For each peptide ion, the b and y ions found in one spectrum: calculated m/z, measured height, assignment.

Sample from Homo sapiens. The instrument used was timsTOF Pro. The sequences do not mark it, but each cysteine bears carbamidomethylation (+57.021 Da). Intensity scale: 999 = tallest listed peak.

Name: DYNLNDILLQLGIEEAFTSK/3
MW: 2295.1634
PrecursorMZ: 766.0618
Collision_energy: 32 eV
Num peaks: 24
335.19 304 y3
393.14 195 b3
482.26 265 y4
506.22 231 b4
547.79 167 y10^2
553.30 116 y5
611.82 579 y11^2
620.27 116 b5
668.36 252 y12^2
682.34 160 y6
724.90 321 y13^2
735.29 156 b6
811.38 293 y7
848.38 543 b7
924.47 499 y8
952.52 128 y17^2
961.46 516 b8
981.49 999 y9
1009.54 182 y18^2
1074.55 116 b9
1094.57 203 y10
1202.61 96 b10
1222.63 175 y11
1335.72 184 y12

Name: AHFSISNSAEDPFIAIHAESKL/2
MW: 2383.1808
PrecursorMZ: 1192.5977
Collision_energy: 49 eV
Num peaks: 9
356.17 706 b3
547.31 697 y5
556.29 944 b5
684.37 385 y6
844.39 632 b8
868.49 422 y8
1044.47 412 b10
1159.50 999 b11
1225.69 532 y11

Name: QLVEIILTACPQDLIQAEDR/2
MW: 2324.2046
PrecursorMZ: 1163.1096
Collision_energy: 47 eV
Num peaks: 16
419.19 642 y3
470.26 623 b4
490.23 746 y4
583.34 765 b5
618.28 597 y5
696.43 999 b6
809.51 500 b7
844.45 318 y7
910.56 246 b8
981.60 337 b9
1141.63 117 b10
1184.59 311 y10
1344.62 169 y11
1415.66 298 y12
1516.71 668 y13
1629.79 539 y14

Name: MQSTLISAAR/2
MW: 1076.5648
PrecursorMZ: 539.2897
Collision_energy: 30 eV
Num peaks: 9
260.11 456 b2
317.19 584 y3
404.23 345 y4
517.31 608 y5
561.27 339 b5
630.39 514 y6
731.44 707 y7
818.47 999 y8
946.53 292 y9

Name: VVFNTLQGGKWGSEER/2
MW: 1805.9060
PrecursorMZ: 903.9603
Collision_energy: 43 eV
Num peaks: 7
577.26 999 y5
763.34 411 y6
948.45 891 y8
1005.47 500 y9
1133.53 401 y10
1246.62 617 y11
1347.67 696 y12

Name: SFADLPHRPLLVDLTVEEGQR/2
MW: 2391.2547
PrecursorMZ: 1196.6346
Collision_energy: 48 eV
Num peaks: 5
235.11 999 b2
489.24 696 y4
931.48 984 y8
1145.58 833 y10
1461.78 636 b13